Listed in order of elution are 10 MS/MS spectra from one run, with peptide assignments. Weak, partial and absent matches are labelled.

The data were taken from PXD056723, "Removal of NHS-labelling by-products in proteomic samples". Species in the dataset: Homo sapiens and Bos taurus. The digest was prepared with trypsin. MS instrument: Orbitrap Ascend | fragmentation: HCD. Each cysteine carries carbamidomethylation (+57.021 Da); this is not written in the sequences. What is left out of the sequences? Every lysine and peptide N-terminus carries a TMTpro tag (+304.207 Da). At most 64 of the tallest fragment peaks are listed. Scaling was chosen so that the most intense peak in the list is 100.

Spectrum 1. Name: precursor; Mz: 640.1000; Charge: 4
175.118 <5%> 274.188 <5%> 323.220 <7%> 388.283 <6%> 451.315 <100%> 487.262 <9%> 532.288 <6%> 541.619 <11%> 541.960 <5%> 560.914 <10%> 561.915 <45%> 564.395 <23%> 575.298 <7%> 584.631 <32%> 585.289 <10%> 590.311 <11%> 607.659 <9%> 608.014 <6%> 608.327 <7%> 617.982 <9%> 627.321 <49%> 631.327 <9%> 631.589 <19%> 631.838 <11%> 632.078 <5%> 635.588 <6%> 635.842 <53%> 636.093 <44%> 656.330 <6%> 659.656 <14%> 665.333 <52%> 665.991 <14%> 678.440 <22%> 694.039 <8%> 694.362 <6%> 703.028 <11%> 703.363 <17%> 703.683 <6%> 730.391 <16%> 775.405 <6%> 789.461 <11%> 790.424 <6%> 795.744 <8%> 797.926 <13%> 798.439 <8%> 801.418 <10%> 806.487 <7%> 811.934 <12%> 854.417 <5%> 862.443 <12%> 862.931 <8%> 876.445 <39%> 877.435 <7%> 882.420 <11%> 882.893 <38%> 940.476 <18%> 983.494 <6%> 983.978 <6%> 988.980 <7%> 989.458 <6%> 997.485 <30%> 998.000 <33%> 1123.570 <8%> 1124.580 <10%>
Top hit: RTPGRPTSSQSYEQNIK (fairly confident)
Formula: C97[13C]14H183N29[15N]4O35 | Monoisotopic mass: 2556.3905 Da | Matched intensity: 56% | Stretches of unproven order: R1-S11
Explained peaks: 451.315 y1+ | 564.395 y2+ | 678.440 y3+ | 806.487 y4+ | 730.391 b11++ | 487.262 b11+++ | 811.934 b12++ | 541.619 b12+++ | 876.445 b13++ | 584.631 b13+++ | 940.476 b14++ | 627.321 b14+++ | 997.485 b15++ | 665.333 b15+++ | 703.028 b16+++ | 274.188 y2-NH3++ | 789.461 y4-NH3+ | 988.980 b15-NH3++ | 635.588 precursor-H2O++++ | 635.842 precursor-NH3++++ | 636.093 precursor-NH3++++ 13C | 703.363 b16+++ 13C

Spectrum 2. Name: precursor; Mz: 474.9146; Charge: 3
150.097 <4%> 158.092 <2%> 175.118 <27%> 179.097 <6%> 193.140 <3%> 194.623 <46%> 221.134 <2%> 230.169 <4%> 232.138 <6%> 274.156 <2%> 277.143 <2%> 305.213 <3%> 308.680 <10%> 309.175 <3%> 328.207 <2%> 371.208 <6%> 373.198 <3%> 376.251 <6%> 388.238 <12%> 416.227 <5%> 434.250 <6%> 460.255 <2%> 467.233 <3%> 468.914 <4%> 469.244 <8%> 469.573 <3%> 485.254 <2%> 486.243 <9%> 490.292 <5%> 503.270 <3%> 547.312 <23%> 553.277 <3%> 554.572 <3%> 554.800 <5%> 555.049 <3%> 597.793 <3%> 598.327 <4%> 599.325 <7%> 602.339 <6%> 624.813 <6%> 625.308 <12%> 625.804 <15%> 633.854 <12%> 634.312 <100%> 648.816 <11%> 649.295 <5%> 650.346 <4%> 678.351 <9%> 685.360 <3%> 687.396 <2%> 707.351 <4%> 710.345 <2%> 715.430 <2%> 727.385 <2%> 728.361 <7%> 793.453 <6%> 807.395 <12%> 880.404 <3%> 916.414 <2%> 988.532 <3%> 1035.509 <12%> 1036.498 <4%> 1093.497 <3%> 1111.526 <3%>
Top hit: ANGMELDGRR (confident)
Formula: C51[13C]7H100N18[15N]2O19S | Monoisotopic mass: 1421.7370 Da | Matched intensity: 47% | Stretches of unproven order: G8-R9
Explained peaks: 175.118 y1+ | 388.238 y3+ | 194.623 y3++ | 503.270 y4+ | 308.680 y5++ | 373.198 y6++ | 467.233 y8++ | 376.251 b1+ | 490.292 b2+ | 547.312 b3+ | 678.351 b4+ | 807.395 b5+ | 1035.509 b7+ | 624.813 b9++ | 158.092 y1-NH3+ | 371.208 y3-NH3+ | 485.254 y4-H2O+ | 486.243 y4-NH3+ | 598.327 y5-H2O+ | 599.325 y5-NH3+ | 727.385 y6-H2O+ | 728.361 y6-NH3+ | 916.414 y8-NH3+ | 468.914 precursor-H2O+++ | 469.244 precursor-NH3+++ | 305.213 tag ion

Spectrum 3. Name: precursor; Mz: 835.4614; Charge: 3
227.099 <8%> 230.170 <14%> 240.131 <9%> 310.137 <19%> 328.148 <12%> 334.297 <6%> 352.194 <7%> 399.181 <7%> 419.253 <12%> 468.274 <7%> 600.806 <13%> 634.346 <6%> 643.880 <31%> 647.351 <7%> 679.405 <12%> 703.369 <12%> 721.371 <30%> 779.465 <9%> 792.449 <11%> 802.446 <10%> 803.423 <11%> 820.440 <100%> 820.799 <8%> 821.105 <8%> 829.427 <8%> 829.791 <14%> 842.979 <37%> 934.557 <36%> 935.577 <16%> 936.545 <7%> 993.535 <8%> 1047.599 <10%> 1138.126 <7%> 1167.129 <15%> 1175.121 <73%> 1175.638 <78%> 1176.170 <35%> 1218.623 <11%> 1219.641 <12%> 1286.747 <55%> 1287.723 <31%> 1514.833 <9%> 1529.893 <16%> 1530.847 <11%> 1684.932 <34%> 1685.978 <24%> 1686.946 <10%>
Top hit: NTNSVPETAPAAIPETKR (fairly confident)
Formula: C96[13C]14H184N26[15N]4O35 | Monoisotopic mass: 2503.3891 Da | Matched intensity: 51% | Taxon: Homo sapiens | Stretches of unproven order: T2-N3, P6-T8, P10-I13, P14-R18
Explained peaks: 934.557 y5+ | 1286.747 y9+ | 643.880 y9++ | 679.405 y10++ | 1684.932 y13+ | 842.979 y13++ | 419.253 b1+ | 634.346 b3+ | 721.371 b4+ | 820.440 b5+ | 1218.623 b9+ | 703.369 b4-H2O+ | 802.446 b5-H2O+ | 803.423 b5-NH3+ | 792.449 a5+ | 829.791 precursor-NH3+++ | 240.131 internal APA | 310.137 internal PET-H2O | 328.148 internal PET | 399.181 internal PETA

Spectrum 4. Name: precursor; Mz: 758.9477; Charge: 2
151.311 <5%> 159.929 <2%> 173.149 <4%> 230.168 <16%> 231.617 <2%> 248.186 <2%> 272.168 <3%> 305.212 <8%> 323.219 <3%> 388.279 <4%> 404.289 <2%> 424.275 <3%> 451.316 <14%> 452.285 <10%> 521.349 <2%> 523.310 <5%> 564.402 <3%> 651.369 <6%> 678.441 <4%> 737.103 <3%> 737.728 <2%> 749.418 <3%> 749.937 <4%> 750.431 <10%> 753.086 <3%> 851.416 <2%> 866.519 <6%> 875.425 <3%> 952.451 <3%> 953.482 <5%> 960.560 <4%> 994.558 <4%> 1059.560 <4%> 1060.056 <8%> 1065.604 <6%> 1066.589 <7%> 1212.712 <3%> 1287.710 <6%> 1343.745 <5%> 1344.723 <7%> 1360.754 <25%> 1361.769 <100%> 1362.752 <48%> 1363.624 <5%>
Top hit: FAQSTNLK (fairly confident)
Formula: C56[13C]14H115N13[15N]4O19 | Monoisotopic mass: 1515.8906 Da | Matched intensity: 24% | Stretches of unproven order: S4-T5
Explained peaks: 451.316 y1+ | 564.402 y2+ | 678.441 y3+ | 866.519 y5+ | 994.558 y6+ | 1065.604 y7+ | 452.285 b1+ | 523.310 b2+ | 651.369 b3+ | 953.482 b6+ | 1066.589 b7+ | 749.937 precursor-H2O++ | 750.431 precursor-NH3++ | 305.212 tag ion

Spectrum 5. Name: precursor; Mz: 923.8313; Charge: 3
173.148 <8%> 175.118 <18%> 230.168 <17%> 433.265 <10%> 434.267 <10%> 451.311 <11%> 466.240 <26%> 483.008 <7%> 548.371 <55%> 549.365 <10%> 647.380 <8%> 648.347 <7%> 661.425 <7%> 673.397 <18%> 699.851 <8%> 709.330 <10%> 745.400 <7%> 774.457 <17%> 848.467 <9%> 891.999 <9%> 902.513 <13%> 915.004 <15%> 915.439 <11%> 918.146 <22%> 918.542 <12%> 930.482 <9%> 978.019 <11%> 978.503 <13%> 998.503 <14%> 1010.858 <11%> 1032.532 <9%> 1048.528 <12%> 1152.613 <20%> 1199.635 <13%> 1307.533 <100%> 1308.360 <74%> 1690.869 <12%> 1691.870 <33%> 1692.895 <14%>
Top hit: QLLDQVEQIQKEQDYQR (fairly confident)
Formula: C108[13C]14H199N29[15N]4O39 | Monoisotopic mass: 2768.4954 Da | Matched intensity: 23% | Stretches of unproven order: L2-D4, V6-I9, Q10-E12, Q13-D14, Y15-Q16
Explained peaks: 175.118 y1+ | 466.240 y3+ | 709.330 y5+ | 699.851 y8++ | 998.503 y13++ | 433.265 b1+ | 774.457 b4+ | 902.513 b5+ | 1152.613 b14++ | 918.146 precursor-NH3+++

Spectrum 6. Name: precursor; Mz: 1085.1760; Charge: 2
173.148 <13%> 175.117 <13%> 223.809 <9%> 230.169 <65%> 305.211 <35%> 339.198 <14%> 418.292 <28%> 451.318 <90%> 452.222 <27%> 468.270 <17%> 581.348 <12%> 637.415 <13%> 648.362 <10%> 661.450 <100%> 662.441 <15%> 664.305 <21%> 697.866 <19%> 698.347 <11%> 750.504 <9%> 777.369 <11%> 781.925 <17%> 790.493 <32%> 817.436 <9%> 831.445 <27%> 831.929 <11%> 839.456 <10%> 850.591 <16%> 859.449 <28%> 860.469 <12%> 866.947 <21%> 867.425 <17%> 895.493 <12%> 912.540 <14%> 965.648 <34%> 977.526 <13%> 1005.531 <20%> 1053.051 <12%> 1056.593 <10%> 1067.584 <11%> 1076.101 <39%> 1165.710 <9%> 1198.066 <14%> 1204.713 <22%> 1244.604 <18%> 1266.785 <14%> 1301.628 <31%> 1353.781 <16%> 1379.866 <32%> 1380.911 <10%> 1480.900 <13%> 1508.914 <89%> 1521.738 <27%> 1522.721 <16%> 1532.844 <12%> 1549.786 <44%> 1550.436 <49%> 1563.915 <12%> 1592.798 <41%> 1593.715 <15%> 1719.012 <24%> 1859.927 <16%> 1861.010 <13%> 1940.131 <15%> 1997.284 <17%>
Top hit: IKDLSTIEPLK (leaning) / LKDISTLEPLK (doubtful)
The sequence fits with Ile and with Leu.
Explained peaks (first sequence): 451.318 y1+ | 661.450 y3+ | 790.493 y4+ | 418.292 b1+ | 850.591 b2+ | 1266.785 b6+ | 1379.866 b7+ | 1508.914 b8+ | 1719.012 b10+ | 305.211 tag ion

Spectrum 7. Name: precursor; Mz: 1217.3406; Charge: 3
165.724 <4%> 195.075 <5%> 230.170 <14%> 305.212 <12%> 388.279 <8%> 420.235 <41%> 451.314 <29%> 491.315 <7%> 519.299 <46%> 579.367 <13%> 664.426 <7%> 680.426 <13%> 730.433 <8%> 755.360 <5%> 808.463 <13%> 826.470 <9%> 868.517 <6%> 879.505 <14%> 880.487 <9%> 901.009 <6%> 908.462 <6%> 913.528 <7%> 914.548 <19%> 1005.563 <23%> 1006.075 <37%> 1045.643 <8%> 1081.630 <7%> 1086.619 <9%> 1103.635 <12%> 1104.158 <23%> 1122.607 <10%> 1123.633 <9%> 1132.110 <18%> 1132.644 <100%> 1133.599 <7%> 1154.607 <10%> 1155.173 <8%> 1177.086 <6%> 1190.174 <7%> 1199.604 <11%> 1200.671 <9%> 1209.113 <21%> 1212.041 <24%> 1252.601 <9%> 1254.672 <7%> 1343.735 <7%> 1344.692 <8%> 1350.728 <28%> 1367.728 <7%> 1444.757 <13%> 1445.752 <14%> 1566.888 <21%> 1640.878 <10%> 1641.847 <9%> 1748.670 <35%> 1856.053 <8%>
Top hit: DVPPLSETEATPVPIKDMEIAQTQK (fairly confident)
Formula: C143[13C]21H272N32[15N]6O51S | Monoisotopic mass: 3649.0106 Da | Matched intensity: 32% | Taxon: Homo sapiens | Stretches of unproven order: P3-S6, E7-T11, P12-V13, P14-K16, D17-I20, A21-Q22
Explained peaks: 451.314 y1+ | 579.367 y2+ | 680.426 y3+ | 879.505 y5+ | 1367.728 y9+ | 1005.563 y12++ | 1103.635 y14++ | 420.235 b1+ | 519.299 b2+ | 913.528 b6+ | 1444.757 b11+ | 1640.878 b13+ | 1254.672 b9-H2O+ | 491.315 a2+ | 305.212 tag ion | 1445.752 b11+ 13C

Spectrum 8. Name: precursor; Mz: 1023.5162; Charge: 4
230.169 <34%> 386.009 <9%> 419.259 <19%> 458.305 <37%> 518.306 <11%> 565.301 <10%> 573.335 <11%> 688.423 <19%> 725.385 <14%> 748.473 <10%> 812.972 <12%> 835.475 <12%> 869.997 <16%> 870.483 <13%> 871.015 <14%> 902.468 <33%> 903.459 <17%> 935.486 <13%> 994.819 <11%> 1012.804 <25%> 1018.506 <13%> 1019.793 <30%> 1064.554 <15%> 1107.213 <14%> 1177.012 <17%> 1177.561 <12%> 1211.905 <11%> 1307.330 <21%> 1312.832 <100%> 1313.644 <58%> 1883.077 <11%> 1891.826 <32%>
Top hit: NVGIFLKNEDEEEEEEEKDEAEDLLGR (fairly confident)
Formula: C157[13C]21H283N37[15N]6O65 | Monoisotopic mass: 4090.0688 Da | Matched intensity: 24% | Stretches of unproven order: V2-I4, F5-D10, K18-D19, E20-E22, L24-R27
Explained peaks: 458.305 y4+ | 573.335 y5+ | 902.468 y8+ | 725.385 y10++ | 419.259 b1+ | 688.423 b4+ | 869.997 b10++ | 1211.905 b23+++

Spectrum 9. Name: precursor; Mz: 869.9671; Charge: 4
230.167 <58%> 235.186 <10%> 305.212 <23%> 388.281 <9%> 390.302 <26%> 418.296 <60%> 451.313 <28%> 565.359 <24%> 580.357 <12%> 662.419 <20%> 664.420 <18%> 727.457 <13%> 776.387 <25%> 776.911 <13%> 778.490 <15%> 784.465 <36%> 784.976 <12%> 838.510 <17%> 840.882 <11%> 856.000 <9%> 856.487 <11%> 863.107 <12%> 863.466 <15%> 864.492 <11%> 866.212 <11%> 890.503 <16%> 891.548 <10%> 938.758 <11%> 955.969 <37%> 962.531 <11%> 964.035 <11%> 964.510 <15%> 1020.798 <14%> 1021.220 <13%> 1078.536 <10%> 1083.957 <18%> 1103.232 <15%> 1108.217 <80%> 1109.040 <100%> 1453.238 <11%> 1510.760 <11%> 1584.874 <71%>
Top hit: LFVGGITEDMKEHHLRDYFEK (fairly confident)
Formula: C140[13C]21H249N33[15N]6O43S | Monoisotopic mass: 3475.8744 Da | Matched intensity: 24% | Taxon: Bos taurus | Stretches of unproven order: T7-D17, Y18-F19
Explained peaks: 451.313 y1+ | 580.357 y2+ | 890.503 y4+ | 418.296 b1+ | 565.359 b2+ | 664.420 b3+ | 778.490 b5+ | 891.548 b6+ | 390.302 a1+ | 305.212 tag ion

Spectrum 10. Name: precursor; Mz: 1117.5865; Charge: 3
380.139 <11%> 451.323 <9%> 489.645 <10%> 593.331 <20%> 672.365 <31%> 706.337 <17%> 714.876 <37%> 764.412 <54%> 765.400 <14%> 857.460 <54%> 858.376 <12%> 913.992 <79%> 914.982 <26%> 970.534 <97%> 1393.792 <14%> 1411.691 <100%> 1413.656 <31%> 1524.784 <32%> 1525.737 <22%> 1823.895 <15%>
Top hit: EKFGDQDVWILPQAEWQPGETLR (fairly confident)
Formula: C141[13C]14H234N34[15N]4O44 | Monoisotopic mass: 3349.7592 Da | Matched intensity: 78% | Taxon: Homo sapiens | Stretches of unproven order: E1-D5, Q6-D7, P12-Q17, P18-R23
Explained peaks: 672.365 y6+ | 1411.691 y12+ | 706.337 y12++ | 1524.784 y13+ | 1823.895 y15+ | 593.331 b5++ | 714.876 b7++ | 764.412 b8++ | 857.460 b9++ | 913.992 b10++ | 970.534 b11++